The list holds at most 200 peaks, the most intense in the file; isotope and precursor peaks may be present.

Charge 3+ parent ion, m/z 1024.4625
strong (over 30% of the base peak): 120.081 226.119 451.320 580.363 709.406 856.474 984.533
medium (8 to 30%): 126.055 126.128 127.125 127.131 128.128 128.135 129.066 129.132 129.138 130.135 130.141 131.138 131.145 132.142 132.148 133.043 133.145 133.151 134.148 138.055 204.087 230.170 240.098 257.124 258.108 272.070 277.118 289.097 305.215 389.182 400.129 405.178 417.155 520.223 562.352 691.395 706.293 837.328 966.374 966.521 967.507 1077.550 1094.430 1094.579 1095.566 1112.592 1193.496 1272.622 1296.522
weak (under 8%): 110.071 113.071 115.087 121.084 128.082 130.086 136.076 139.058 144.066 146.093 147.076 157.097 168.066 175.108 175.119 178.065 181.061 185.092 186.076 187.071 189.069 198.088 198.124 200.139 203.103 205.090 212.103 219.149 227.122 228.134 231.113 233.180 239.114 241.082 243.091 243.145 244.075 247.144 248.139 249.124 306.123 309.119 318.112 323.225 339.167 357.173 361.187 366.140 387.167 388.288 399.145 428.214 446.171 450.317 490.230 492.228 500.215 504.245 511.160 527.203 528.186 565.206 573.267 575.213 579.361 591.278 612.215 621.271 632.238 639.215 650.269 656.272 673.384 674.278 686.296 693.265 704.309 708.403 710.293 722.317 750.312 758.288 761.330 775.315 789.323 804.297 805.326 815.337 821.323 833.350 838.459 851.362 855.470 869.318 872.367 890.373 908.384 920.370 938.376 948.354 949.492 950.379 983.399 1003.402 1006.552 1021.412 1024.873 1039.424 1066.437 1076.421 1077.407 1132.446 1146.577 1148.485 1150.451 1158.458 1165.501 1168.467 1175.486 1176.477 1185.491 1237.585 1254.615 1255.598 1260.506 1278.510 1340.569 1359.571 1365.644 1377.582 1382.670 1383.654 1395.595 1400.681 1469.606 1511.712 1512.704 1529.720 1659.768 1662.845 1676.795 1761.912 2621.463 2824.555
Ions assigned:
| m/z | ion |
|---|---|
| 451.320 | y1 +K[+304.2071] |
| 580.363 | y2 +E |
| 709.406 | y3 +E |
| 856.474 | y4 +F |
| 984.533 | y5 +Q |
| 1112.592 | y6 +Q |
| 1272.622 | y7 +C[+57.0215] |
| 1400.681 | y8 +Q |
| 1529.720 | y9 +E |
| 1676.795 | y10 +F |
| 203.103 | b2 +TT |
| 428.214 | b4 +PQ |
| 591.278 | b5 +Y |
| 722.317 | b6 +M |
| 851.362 | b7 +E |
| 908.384 | b8 +G |
| 1039.424 | b9 +M |
| 1168.467 | b10 +E |
| 1296.522 | b11 +Q |
| 1395.595 | b12 +V |
| 562.352 | y2-H2O |
| 691.395 | y3-H2O |
| 838.459 | y4-H2O |
| 966.521 | y5-H2O |
| 967.507 | y5-NH3 |
| 1094.579 | y6-H2O |
| 1095.566 | y6-NH3 |
| 1254.615 | y7-H2O |
| 1255.598 | y7-NH3 |
| 1382.670 | y8-H2O |
| 1383.654 | y8-NH3 |
| 1511.712 | y9-H2O |
| 1512.704 | y9-NH3 |
| 1659.768 | y10-NH3 |
| 185.092 | b2-H2O |
| 573.267 | b5-H2O |
| 704.309 | b6-H2O |
| 833.350 | b7-H2O |
| 890.373 | b8-H2O |
| 1021.412 | b9-H2O |
| 1150.451 | b10-H2O |
| 1278.510 | b11-H2O |
| 1377.582 | b12-H2O |
| 175.108 | a2 |
| 187.071 | int(EG) |
| 189.069 | int(GM) |
| 198.124 | int(PQ-CO) |
| 200.139 | int(QV-CO) |
| 219.149 | int(VF-CO) |
| 226.119 | int(PQ) |
| 228.134 | int(QV) |
| 240.098 | int(EQ-H2O) |
| 247.144 | int(VF) |
| 249.124 | int(FE-CO) |
| 257.124 | int(QQ) |
| 258.108 | int(EQ) |
| 277.118 | int(FE) |
| 289.097 | int(QC[+57.0215]) |
| 318.112 | int(MEG) |
| 387.167 | int(FEQ-H2O) |
| 389.182 | int(PQY) |
| 405.178 | int(FEQ) |
| 417.155 | int(QC[+57.0215]Q) |
| 446.171 | int(GMEQ) |
| 490.230 | int(TPQY) |
| 504.245 | int(EQVF) |
| 520.223 | int(PQYM) |
| 565.206 | int(FEQC[+57.0215]) |
| 120.081 | immonium F |
| 133.043 | immonium C(cam) |
| 136.076 | immonium Y |
| 305.215 | whole tag |
| 126.128 | reporter ion |
| 127.125 | reporter ion |
| 127.131 | reporter ion |
| 128.128 | reporter ion |
| 128.135 | reporter ion |
| 129.132 | reporter ion |
| 129.138 | reporter ion |
| 130.135 | reporter ion |
| 130.141 | reporter ion |
| 131.138 | reporter ion |
| 131.145 | reporter ion |
| 132.142 | reporter ion |
| 132.148 | reporter ion |
| 133.145 | reporter ion |
| 133.151 | reporter ion |
| 134.148 | reporter ion |
| 121.084 | immonium F isotope |
| 227.122 | int(PQ) isotope |
Hits:
- TTPQYMEGMEQVFEQC[+57.0215]QQFEEK[+304.2071] (prob. 99%)
Intensity explained: 72% | Bonds covered: 19 of 21 | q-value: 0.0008 | Protein: Protein kinase C and casein kinase substrate in neurons protein 1 (Pacsin1, Q9Z0W5) | Protein positions: 216-237 | Protein's organism: Rattus norvegicus | Neutral mass: 3070.366 Da

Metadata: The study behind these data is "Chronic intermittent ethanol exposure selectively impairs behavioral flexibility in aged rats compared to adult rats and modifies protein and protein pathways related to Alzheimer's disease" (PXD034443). The analysed material came from Rattus norvegicus. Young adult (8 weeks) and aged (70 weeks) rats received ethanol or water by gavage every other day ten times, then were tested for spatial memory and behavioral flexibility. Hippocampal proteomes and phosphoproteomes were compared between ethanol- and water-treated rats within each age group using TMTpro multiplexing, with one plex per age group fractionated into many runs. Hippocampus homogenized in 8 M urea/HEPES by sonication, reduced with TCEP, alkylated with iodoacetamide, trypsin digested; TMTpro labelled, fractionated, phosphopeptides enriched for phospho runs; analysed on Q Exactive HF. Experimental condition: material: hippocampus; time: young adult (8 weeks old at start); tmt mix: ethanol gavage and water gavage rats; fraction: 10. Proteolytic enzyme: trypsin. The mass spectrometer used for acquisition was Q Exactive HF.